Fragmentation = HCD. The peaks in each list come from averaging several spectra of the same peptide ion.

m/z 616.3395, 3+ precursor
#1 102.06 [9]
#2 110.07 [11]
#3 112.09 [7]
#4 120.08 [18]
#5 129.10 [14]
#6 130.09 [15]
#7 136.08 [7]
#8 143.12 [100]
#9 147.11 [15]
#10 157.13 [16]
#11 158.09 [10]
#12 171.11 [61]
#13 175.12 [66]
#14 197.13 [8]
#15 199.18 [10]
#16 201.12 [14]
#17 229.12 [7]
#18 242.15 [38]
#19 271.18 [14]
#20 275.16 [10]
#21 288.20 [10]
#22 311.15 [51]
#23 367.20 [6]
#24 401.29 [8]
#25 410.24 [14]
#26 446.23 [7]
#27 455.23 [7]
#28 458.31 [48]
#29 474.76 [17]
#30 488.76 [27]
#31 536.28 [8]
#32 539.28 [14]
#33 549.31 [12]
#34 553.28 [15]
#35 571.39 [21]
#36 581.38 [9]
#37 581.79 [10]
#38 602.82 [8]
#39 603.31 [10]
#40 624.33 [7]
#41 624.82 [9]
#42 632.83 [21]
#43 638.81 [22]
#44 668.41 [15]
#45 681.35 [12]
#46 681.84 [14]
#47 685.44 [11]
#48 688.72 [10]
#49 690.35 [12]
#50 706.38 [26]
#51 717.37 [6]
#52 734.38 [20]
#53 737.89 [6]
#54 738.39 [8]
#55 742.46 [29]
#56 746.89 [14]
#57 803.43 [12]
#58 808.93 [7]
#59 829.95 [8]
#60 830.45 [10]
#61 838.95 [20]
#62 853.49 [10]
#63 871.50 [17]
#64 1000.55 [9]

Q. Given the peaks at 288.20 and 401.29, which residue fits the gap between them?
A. Peak-to-peak difference 113.09; matches leucine or isoleucine (L/I), residue mass 113.08.

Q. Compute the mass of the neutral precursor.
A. The value is 1845.997 Da, the product of (m/z − 1.00728) and 3.

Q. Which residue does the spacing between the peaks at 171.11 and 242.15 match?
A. The observed gap, 71.04, agrees with the residue mass of alanine (A), 71.04.

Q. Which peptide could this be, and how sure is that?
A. GLALLDLIEEGNLGLIR + a potassium ion in place of a proton (+37.956 Da) (site open)
ID confidence: 99%

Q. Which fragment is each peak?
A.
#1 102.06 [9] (E immonium)
#2 110.07 [11] (?)
#3 112.09 [7] (R-NH3 immonium)
#4 120.08 [18] (?)
#5 129.10 [14] (?)
#6 130.09 [15] (?)
#7 136.08 [7] (?)
#8 143.12 [100] (a2)
#9 147.11 [15] (?)
#10 157.13 [16] (?)
#11 158.09 [10] (y1-NH3)
#12 171.11 [61] (b2)
#13 175.12 [66] (y1)
#14 197.13 [8] (?)
#15 199.18 [10] (?)
#16 201.12 [14] (?)
#17 229.12 [7] (?)
#18 242.15 [38] (b3)
#19 271.18 [14] (y2-NH3)
#20 275.16 [10] (?)
#21 288.20 [10] (y2)
#22 311.15 [51] (?)
#23 367.20 [6] (?)
#24 401.29 [8] (y3)
#25 410.24 [14] (?)
#26 446.23 [7] (?)
#27 455.23 [7] (?)
#28 458.31 [48] (y4)
#29 474.76 [17] (?)
#30 488.76 [27] (?)
#31 536.28 [8] (?)
#32 539.28 [14] (?)
#33 549.31 [12] (?)
#34 553.28 [15] (?)
#35 571.39 [21] (y5)
#36 581.38 [9] (?)
#37 581.79 [10] (?)
#38 602.82 [8] (?)
#39 603.31 [10] (?)
#40 624.33 [7] (?)
#41 624.82 [9] (?)
#42 632.83 [21] (?)
#43 638.81 [22] (?)
#44 668.41 [15] (y6-NH3)
#45 681.35 [12] (y12-H2O²⁺)
#46 681.84 [14] (y12-NH3²⁺)
#47 685.44 [11] (y6)
#48 688.72 [10] (?)
#49 690.35 [12] (y12²⁺)
#50 706.38 [26] (?)
#51 717.37 [6] (?)
#52 734.38 [20] (?)
#53 737.89 [6] (y13-H2O²⁺)
#54 738.39 [8] (y13-H2O²⁺ isotope)
#55 742.46 [29] (y7)
#56 746.89 [14] (y13²⁺)
#57 803.43 [12] (y14²⁺)
#58 808.93 [7] (?)
#59 829.95 [8] (y15-H2O²⁺)
#60 830.45 [10] (y15-NH3²⁺)
#61 838.95 [20] (y15²⁺)
#62 853.49 [10] (y8-H2O)
#63 871.50 [17] (y8)
#64 1000.55 [9] (y9)

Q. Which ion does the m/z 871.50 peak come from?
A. m/z 871.50 is assigned as y8, that is, the last 8 residues (EGNLGLIR), charge 1+.